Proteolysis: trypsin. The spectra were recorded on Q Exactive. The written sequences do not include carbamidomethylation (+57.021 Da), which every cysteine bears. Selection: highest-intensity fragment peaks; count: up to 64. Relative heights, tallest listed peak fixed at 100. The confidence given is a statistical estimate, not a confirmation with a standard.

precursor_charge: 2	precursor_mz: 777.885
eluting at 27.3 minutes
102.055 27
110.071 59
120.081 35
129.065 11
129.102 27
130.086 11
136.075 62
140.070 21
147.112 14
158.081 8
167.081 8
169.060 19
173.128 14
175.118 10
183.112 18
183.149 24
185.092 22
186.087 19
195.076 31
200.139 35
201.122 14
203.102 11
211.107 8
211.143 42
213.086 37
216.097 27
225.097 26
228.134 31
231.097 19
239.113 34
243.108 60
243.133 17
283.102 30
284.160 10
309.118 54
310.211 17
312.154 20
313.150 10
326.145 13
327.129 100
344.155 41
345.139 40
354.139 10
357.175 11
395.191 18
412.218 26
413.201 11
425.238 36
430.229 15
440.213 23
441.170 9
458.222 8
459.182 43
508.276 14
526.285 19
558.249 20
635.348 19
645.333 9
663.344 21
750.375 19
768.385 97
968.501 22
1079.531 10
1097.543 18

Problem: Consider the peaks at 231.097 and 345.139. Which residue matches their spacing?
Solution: The gap is 114.042, which matches asparagine (N), residue mass 114.043.

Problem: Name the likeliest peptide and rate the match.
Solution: ETNLESLPLVDTHS
Estimated confidence: 99%

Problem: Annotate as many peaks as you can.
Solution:
y2: 243.108
y3: 344.155
y4: 459.182
y5: 558.249
y7: 768.385
y9: 968.501
y10: 1097.543
b2: 231.097
b3: 345.139
b4: 458.222
y2-H2O: 225.097
y3-H2O: 326.145
y4-H2O: 441.170
y7-H2O: 750.375
y10-H2O: 1079.531
b2-H2O: 213.086
b3-H2O: 327.129
b4-H2O: 440.213
a1: 102.055
a2: 203.102
a4: 430.229
int. SL-CO: 173.128
int. SL-H2O: 183.112
int. LP-CO: 183.149
int. NL-CO: 200.139
int. SL: 201.122
int. LP: 211.143
int. TN: 216.097
int. NL: 228.134
int. TH: 239.113
int. LE: 243.133
int. PLV: 310.211
int. DTH: 354.139
int. NLE: 357.175
int. PLVD: 425.238
int. PLVDT: 526.285
int. PLVDTH: 663.344
imm(H): 110.071

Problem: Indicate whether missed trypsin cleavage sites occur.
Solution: There are none.